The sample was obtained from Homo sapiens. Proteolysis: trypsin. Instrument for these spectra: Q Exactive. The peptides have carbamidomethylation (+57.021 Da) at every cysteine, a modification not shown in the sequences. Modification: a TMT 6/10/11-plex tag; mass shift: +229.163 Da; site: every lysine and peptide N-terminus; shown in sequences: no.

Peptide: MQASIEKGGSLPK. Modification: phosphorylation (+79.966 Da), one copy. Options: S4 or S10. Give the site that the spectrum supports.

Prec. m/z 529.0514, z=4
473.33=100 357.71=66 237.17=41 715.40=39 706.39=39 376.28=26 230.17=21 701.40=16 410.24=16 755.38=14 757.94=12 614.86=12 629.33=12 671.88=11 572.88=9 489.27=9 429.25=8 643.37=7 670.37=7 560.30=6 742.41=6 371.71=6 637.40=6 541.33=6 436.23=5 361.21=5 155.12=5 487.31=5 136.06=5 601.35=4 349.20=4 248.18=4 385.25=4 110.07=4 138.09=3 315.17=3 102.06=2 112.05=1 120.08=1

S4 bears the modification, and the peptide is MQAS[Phospho]IEKGGSLPK. S4 fits y7 2+ at 572.88 and y8 2+ at 637.40; the alternative, S10, fails to.

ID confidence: almost certain
Ion assignments: 473.33 = y2 | 237.17 = y2 2+ | 715.40 = b10-H3PO4 2+ | 376.28 = y1 | 230.17 = tag ion | 755.38 = b10-H2O 2+ | 614.86 = b7-H3PO4 2+ | 629.33 = b4-H3PO4 | 671.88 = b9-H3PO4 2+ | 572.88 = y7 2+ | 489.27 = b2 | 643.37 = b8-H3PO4 2+ | 560.30 = b3 | 742.41 = b5-H3PO4 | 637.40 = y8 2+ | 361.21 = b1 | 487.31 = int. EK | 601.35 = int. EKGG | 315.17 = int. GGSL | 102.06 = imm E